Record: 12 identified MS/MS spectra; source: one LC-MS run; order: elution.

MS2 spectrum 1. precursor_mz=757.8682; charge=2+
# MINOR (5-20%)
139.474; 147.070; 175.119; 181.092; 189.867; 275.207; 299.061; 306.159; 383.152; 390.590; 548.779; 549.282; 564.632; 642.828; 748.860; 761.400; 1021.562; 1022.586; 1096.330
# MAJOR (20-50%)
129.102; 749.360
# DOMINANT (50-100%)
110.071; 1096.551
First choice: ETSTPTHENVLMR
Est. probability: 90%
Error: +1.6 ppm | Intensity explained: 62% | Taxon: Helicobacter pylori | Neutral mass: 1513.722 Da
Ion assignments:
* 175.119 = y1
* 306.159 = y2
* 761.400 = y6
* 1096.551 = y9
* 548.779 = y9(2+)
* 642.828 = y11(2+)
* 748.860 = prec-18(2+)
* 749.360 = prec-17(2+)
* 110.071 = immonium H
* 549.282 = y9(2+) isotope

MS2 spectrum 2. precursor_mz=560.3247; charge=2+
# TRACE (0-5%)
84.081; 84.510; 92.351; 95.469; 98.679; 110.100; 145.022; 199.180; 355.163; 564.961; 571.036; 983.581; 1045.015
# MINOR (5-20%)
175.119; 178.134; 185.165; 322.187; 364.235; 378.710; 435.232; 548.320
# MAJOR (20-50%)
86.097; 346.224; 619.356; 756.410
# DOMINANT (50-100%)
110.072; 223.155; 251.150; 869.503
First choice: HILHALPYR
Est. probability: 99%
Error: -0.0 ppm | Intensity explained: 88% | Taxon: Helicobacter pylori | Neutral mass: 1118.635 Da
Ion assignments:
* 175.119 = y1
* 435.232 = y3
* 548.320 = y4
* 619.356 = y5
* 756.410 = y6
* 378.710 = y6(2+)
* 869.503 = y7
* 251.150 = b2
* 364.235 = b3
* 346.224 = b3-18
* 223.155 = a2
* 322.187 = LHA internal
* 86.097 = immonium L/I
* 110.072 = immonium H

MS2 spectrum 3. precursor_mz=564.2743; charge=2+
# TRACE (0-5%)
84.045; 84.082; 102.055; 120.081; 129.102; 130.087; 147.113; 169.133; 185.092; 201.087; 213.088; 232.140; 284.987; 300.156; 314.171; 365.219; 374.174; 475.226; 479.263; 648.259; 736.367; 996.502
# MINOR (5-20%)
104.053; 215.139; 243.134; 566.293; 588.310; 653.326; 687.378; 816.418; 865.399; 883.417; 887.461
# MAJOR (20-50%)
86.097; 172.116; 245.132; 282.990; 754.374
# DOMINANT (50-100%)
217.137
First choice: MLETSSNFAK
Est. probability: 99%
Error: +1.1 ppm | Intensity explained: 69% | Neutral mass: 1126.534 Da
Ion assignments:
* 147.113 = y1
* 365.219 = y3
* 479.263 = y4
* 566.293 = y5
* 653.326 = y6
* 754.374 = y7
* 883.417 = y8
* 996.502 = y9
* 245.132 = b2
* 374.174 = b3
* 475.226 = b4
* 129.102 = y1-18
* 130.087 = y1-17
* 736.367 = y7-18
* 865.399 = y8-18
* 217.137 = a2
* 215.139 = LE-28 internal
* 243.134 = LE internal
* 84.045 = immonium E-18
* 84.082 = immonium K-17
* 86.097 = immonium L/I
* 102.055 = immonium E
* 104.053 = immonium M
* 120.081 = immonium F

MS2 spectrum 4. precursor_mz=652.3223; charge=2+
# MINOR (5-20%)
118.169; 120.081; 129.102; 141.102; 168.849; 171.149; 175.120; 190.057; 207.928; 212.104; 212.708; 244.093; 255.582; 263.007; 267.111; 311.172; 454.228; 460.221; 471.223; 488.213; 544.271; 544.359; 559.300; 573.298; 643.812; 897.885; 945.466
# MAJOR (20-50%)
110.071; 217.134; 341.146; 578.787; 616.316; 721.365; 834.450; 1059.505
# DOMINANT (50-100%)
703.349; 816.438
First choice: FPNELSGGQAQR
Est. probability: 99%
Error: -1.2 ppm | Intensity explained: 64% | Neutral mass: 1302.630 Da
Ion assignments:
* 175.120 = y1
* 559.300 = y5
* 616.316 = y6
* 703.349 = y7
* 816.438 = y8
* 945.466 = y9
* 1059.505 = y10
* 578.787 = y11(2+)
* 488.213 = b4
* 217.134 = a2
* 460.221 = a4
* 643.812 = prec-17(2+)
* 212.104 = PN internal
* 244.093 = NE internal
* 341.146 = PNE internal
* 454.228 = PNEL internal
* 120.081 = immonium F

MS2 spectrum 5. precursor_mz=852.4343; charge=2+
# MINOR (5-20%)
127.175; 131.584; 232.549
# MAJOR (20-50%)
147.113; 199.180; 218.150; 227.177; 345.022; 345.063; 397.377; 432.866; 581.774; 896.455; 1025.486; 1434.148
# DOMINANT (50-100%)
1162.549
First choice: ILTDVHESYQASAAAK
Est. probability: 90%
Error: +0.8 ppm | Intensity explained: 64% | Taxon: Helicobacter pylori | Neutral mass: 1702.854 Da
Ion assignments:
* 147.113 = y1
* 218.150 = y2
* 896.455 = y9
* 1025.486 = y10
* 1162.549 = y11
* 581.774 = y11(2+)
* 227.177 = b2
* 199.180 = a2

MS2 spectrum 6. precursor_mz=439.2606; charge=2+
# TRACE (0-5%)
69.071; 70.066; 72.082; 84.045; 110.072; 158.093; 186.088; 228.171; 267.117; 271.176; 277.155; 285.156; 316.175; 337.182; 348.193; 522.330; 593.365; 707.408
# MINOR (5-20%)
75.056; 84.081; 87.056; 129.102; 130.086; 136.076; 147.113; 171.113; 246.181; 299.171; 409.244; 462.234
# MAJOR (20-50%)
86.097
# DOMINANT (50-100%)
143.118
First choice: GINALYVK
Est. probability: 99%
Error: -0.3 ppm | Intensity explained: 89% | Taxon: Helicobacter pylori | Neutral mass: 876.507 Da
Ion assignments:
* 147.113 = y1
* 246.181 = y2
* 409.244 = y3
* 522.330 = y4
* 593.365 = y5
* 707.408 = y6
* 171.113 = b2
* 285.156 = b3
* 129.102 = y1-18
* 130.086 = y1-17
* 228.171 = y2-18
* 143.118 = a2
* 158.093 = NA-28 internal
* 186.088 = NA internal
* 277.155 = LY internal
* 299.171 = INA internal
* 348.193 = ALY internal
* 462.234 = NALY internal
* 72.082 = immonium V
* 84.081 = immonium K-17
* 86.097 = immonium L/I
* 87.056 = immonium N
* 136.076 = immonium Y

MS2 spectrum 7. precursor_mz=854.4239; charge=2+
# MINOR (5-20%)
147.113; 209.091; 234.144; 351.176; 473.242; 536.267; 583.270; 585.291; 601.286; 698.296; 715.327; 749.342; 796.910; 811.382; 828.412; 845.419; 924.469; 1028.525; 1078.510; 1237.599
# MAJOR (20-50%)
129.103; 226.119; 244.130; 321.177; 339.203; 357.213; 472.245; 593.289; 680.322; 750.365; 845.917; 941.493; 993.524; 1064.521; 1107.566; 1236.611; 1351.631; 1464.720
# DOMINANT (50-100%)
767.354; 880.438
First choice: DKLDENLLSSGSQSSK
Est. probability: 99%
Error: +0.6 ppm | Intensity explained: 88% | Neutral mass: 1706.833 Da
Ion assignments:
* 147.113 = y1
* 234.144 = y2
* 321.177 = y3
* 536.267 = y5
* 593.289 = y6
* 680.322 = y7
* 767.354 = y8
* 880.438 = y9
* 993.524 = y10
* 1107.566 = y11
* 1236.611 = y12
* 1351.631 = y13
* 1464.720 = y14
* 796.910 = y15(2+)
* 244.130 = b2
* 357.213 = b3
* 472.245 = b4
* 601.286 = b5
* 715.327 = b6
* 828.412 = b7
* 941.493 = b8
* 1028.525 = b9
* 129.103 = y1-18
* 749.342 = y8-18
* 226.119 = b2-18
* 339.203 = b3-18
* 583.270 = b5-18
* 698.296 = b6-17
* 811.382 = b7-17
* 924.469 = b8-17
* 845.419 = prec-18(2+)
* 845.917 = prec-17(2+)

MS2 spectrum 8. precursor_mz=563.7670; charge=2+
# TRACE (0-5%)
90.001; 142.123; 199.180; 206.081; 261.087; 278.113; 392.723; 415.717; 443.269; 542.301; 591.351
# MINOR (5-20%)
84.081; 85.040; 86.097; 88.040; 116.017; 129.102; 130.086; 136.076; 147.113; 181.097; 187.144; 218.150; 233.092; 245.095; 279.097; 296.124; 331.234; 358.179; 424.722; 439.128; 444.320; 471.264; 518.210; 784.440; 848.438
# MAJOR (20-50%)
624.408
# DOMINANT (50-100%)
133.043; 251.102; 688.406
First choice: DYC[Carbamidomethyl]PM[Oxidation]LIAK
Est. probability: 99%
Error: -0.4 ppm | Intensity explained: 87% | Neutral mass: 1125.519 Da
Ion assignments:
* 147.113 = y1
* 218.150 = y2
* 331.234 = y3
* 444.320 = y4
* 591.351 = y5
* 688.406 = y6
* 848.438 = y7
* 424.722 = y7(2+)
* 279.097 = b2
* 439.128 = b3
* 129.102 = y1-18
* 130.086 = y1-17
* 624.408 = y6-64
* 784.440 = y7-64
* 392.723 = y7-64(2+)
* 261.087 = b2-18
* 88.040 = a1
* 251.102 = a2
* 245.095 = PM[Oxidation] internal
* 358.179 = PM[Oxidation]L internal
* 471.264 = PM[Oxidation]LI internal
* 518.210 = C[Carbamidomethyl]PM[Oxidation]L internal
* 542.301 = PM[Oxidation]LIA internal
* 84.081 = immonium K-17
* 86.097 = immonium L/I
* 133.043 = immonium C(cam)
* 136.076 = immonium Y

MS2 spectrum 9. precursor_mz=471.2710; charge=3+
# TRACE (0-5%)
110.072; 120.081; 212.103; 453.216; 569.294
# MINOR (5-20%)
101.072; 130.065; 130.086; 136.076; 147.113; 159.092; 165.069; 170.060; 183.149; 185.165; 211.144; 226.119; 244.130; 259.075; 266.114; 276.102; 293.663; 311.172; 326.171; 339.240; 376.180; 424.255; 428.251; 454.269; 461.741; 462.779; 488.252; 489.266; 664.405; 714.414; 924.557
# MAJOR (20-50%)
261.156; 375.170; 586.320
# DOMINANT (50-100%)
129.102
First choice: M[Oxidation]QVIPLKPLDNK
Est. probability: 99%
Error: +0.5 ppm | Intensity explained: 83% | Neutral mass: 1410.791 Da
Ion assignments:
* 147.113 = y1
* 261.156 = y2
* 376.180 = y3
* 489.266 = y4
* 586.320 = y5
* 293.663 = y5(2+)
* 714.414 = y6
* 924.557 = y8
* 462.779 = y8(2+)
* 276.102 = b2
* 375.170 = b3
* 488.252 = b4
* 129.102 = y1-18
* 130.086 = y1-17
* 244.130 = y2-17
* 569.294 = y5-17
* 454.269 = y8-17(2+)
* 212.103 = b2-64
* 259.075 = b2-17
* 311.172 = b3-64
* 424.255 = b4-64
* 183.149 = IP-28 internal
* 211.144 = IP internal
* 326.171 = PLD internal
* 339.240 = PLK internal
* 664.405 = PLKPLD internal
* 101.072 = immonium Q

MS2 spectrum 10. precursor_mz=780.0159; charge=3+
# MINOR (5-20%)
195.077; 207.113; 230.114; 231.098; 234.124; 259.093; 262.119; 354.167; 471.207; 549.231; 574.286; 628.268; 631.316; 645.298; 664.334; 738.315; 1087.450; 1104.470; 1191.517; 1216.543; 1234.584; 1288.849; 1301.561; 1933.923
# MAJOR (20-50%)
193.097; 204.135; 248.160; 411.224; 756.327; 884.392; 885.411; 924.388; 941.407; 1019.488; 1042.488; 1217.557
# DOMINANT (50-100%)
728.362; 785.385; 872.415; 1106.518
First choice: APNGSNSQQGYQSFSGPGYYTK
Est. probability: 99%
Error: -1.7 ppm | Intensity explained: 71% | Neutral mass: 2337.026 Da
Ion assignments:
* 248.160 = y2
* 411.224 = y3
* 574.286 = y4
* 631.316 = y5
* 728.362 = y6
* 785.385 = y7
* 872.415 = y8
* 1019.488 = y9
* 1106.518 = y10
* 1234.584 = y11
* 628.268 = b7
* 756.327 = b8
* 884.392 = b9
* 941.407 = b10
* 1104.470 = b11
* 1217.557 = y11-17
* 738.315 = b8-18
* 924.388 = b10-17
* 1087.450 = b11-17
* 1301.561 = b13-18

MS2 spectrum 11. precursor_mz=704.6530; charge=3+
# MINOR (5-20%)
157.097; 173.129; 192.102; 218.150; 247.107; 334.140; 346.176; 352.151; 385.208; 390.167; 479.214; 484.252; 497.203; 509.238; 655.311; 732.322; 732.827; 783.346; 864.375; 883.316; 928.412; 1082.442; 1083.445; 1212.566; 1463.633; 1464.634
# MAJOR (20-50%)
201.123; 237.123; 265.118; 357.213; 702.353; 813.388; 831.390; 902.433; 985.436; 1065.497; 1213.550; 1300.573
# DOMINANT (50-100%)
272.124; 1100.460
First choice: VGDIYTYSIDGDSNQHEAK
Est. probability: 99%
Error: -3.4 ppm | Intensity explained: 73% | Taxon: Helicobacter pylori | Neutral mass: 2110.937 Da
Ion assignments:
* 218.150 = y2
* 484.252 = y4
* 813.388 = y7
* 928.412 = y8
* 985.436 = y9
* 1100.460 = y10
* 1213.550 = y11
* 1300.573 = y12
* 1463.633 = y13
* 732.322 = y13(2+)
* 864.375 = y15(2+)
* 157.097 = b2
* 272.124 = b3
* 385.208 = b4
* 201.123 = y2-17
* 1082.442 = y10-18
* 1083.445 = y10-17
* 357.213 = a4
* 237.123 = YT-28 internal
* 247.107 = YT-18 internal
* 265.118 = YT internal
* 334.140 = TYS-18 internal
* 352.151 = TYS internal
* 479.214 = YSID internal
* 732.827 = y13(2+) isotope
* 1464.634 = y13 isotope

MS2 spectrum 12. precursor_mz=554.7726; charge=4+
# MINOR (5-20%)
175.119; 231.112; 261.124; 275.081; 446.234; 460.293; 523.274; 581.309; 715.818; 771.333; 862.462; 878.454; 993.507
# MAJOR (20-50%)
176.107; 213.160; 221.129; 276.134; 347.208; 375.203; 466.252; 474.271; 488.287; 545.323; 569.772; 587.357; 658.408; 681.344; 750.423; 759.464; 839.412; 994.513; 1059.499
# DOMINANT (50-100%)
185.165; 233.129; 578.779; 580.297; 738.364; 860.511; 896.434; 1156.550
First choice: VIAGFVAQGGC[Carbamidomethyl]PYGTGTGGPGHR
Est. probability: 99%
Error: +0.9 ppm | Intensity explained: 70% | Taxon: Helicobacter pylori | Neutral mass: 2215.061 Da
Ion assignments:
* 175.119 = y1
* 466.252 = y4
* 523.274 = y5
* 580.297 = y6
* 681.344 = y7
* 738.364 = y8
* 839.412 = y9
* 896.434 = y10
* 1059.499 = y11
* 1156.550 = y12
* 578.779 = y12(2+)
* 715.818 = y15(2+)
* 213.160 = b2
* 488.287 = b5
* 587.357 = b6
* 569.772 = y12-18(2+)
* 771.333 = y16-17(2+)
* 185.165 = a2
* 460.293 = a5
* 233.129 = PY-28 internal
* 261.124 = PY internal
* 275.081 = GGC[Carbamidomethyl] internal
* 276.134 = AGF internal
* 375.203 = AGFV internal

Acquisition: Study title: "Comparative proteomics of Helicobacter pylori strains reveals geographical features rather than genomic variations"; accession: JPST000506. Conditions of this sample: organism: Helicobacter pylori. The proteins underwent trypsin digestion.